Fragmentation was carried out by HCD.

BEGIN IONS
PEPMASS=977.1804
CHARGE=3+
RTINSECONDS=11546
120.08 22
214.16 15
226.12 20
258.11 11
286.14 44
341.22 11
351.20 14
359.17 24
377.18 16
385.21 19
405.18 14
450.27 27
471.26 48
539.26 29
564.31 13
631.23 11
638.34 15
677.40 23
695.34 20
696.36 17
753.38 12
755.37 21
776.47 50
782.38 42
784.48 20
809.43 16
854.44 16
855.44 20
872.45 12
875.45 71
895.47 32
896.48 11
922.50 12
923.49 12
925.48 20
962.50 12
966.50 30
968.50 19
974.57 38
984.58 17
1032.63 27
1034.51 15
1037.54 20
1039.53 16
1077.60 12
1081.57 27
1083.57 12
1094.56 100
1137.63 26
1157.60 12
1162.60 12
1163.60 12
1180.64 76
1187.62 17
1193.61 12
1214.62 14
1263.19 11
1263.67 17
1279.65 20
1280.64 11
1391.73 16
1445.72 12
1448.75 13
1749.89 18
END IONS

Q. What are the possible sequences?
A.
1. EAGFPPGVVNIVPGFGPTVGAAISSHPQIN (0.98)

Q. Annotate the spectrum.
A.
120.08: imm(F)
226.12: PQ internal
258.11: b3+
351.20: PPGV internal
359.17: PGFG internal
377.18: a4+
405.18: b4+
450.27: PPGVV internal
471.26: y4+
539.26: y11-NH3++
564.31: PPGVVN internal
695.34: y6+
696.36: y14++
755.37: b8+
782.38: y7+
854.44: b9+
875.45: y18++
895.47: y8+
966.50: y9+
968.50: b10+
1037.54: y10+
1081.57: b11+
1094.56: y11+
1137.63: y23++
1157.60: y24-NH3++
1163.60: b12-NH3+
1180.64: b12+
1193.61: y12+
1263.19: y26++
1391.73: y14+
1448.75: y15+
1749.89: y18+

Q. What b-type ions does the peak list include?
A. b3, b4, b8, b9, b10, b11 and b12.

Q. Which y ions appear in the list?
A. y4, y6, y7, y8, y9, y10, y11, y12, y14, y15, y18, y23 and y26.

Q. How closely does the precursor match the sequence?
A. We calculate m/z 977.1784, so the error is +2.0 ppm.

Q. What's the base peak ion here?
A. That peak, m/z 1094.56, is y11+: the last 11 residues (GAAISSHPQIN), charge 1+.